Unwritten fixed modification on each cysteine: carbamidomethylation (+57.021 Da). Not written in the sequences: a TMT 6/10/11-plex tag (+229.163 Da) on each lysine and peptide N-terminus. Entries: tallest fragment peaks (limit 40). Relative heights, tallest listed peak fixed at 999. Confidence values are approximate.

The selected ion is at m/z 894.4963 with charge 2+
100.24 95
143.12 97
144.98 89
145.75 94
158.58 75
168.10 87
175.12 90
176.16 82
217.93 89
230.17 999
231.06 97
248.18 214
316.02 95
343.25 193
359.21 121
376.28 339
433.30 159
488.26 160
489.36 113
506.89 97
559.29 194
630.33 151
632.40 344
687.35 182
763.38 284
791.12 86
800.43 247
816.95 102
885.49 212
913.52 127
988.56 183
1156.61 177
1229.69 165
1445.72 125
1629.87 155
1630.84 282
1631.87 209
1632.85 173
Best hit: EEAAGLLQDAQGK [near certain, 99%]
PTMs: only the fixed ones
Calculated mass: 1786.9831 Da
Intensity explained: 55%
Backbone bonds with an ion: 10 of 12
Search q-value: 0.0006
Observed mass: 1786.978 Da
Ions assigned:
- 230.17: whole tag
- 632.40: y4
- 376.28: y1
- 800.43: b6
- 885.49: p-H2O 2+
- 559.29: b3
- 988.56: y7
- 687.35: b5
- 1156.61: b9
- 1229.69: y10
- 488.26: b2
- 433.30: y2
- 630.33: b4
- 913.52: b7
- 359.21: b1

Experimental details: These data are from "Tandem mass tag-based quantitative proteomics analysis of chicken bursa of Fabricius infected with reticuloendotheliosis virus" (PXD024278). Source species: Gallus gallus. The sample: strain: specific-pathogen-free chicken; material: bursa of Fabricius; fraction: 5. Digestion of the proteins employed trypsin. Instrument: Q Exactive Plus, HCD.